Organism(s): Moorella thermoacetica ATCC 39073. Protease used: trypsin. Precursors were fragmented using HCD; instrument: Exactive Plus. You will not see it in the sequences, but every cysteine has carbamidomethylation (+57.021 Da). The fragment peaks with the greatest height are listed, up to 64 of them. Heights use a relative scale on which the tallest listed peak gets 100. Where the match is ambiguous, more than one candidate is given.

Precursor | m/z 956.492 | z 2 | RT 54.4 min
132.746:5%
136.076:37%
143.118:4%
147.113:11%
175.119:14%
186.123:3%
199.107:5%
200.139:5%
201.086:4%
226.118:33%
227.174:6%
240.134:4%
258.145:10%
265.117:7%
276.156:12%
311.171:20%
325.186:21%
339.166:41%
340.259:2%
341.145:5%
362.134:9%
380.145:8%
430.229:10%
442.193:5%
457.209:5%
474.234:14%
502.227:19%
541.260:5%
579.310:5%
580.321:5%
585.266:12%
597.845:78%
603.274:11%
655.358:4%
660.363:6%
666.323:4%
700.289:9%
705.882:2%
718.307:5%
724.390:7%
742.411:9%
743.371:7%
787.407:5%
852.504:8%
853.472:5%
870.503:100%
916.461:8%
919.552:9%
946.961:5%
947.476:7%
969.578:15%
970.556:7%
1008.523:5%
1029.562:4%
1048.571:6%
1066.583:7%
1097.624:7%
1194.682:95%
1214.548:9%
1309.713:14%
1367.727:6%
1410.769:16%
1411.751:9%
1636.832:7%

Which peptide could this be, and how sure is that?
(-17.03)-QNLYTDPQVPIRVEEK (very high, 99%)

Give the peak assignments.
immonium Y	136.076
y1	147.113
int(PQ)	226.118
y2-H2O	258.145
int(YT)	265.117
y2	276.156
a3	311.171
int(PQV)	325.186
b3	339.166
int(DPQ)	341.145
int(YTD-H2O)	362.134
int(YTD)	380.145
int(TDPQ)	442.193
a4	474.234
b4	502.227
b5-H2O	585.266
y10++	597.845
b5	603.274
y11++	655.358
y5	660.363
b6-H2O	700.289
y12++	705.882
b6	718.307
y13++	787.407
y7-H2O	852.504
y7-NH3	853.472
y7	870.503
prec-H2O++	947.476
y8	969.578
y9	1097.624
y10	1194.682
y11	1309.713
y12	1410.769
b14	1636.832

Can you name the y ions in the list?
y1, y2, y5, y7, y8, y9, y10, y11, y12 and y13.

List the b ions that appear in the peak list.
b3, b4, b5, b6 and b14.

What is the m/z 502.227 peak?
The signal at m/z 502.227 is annotated b4: the first 4 residues (QNLY), charge 1+.

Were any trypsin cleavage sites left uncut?
The count is 1, after R12.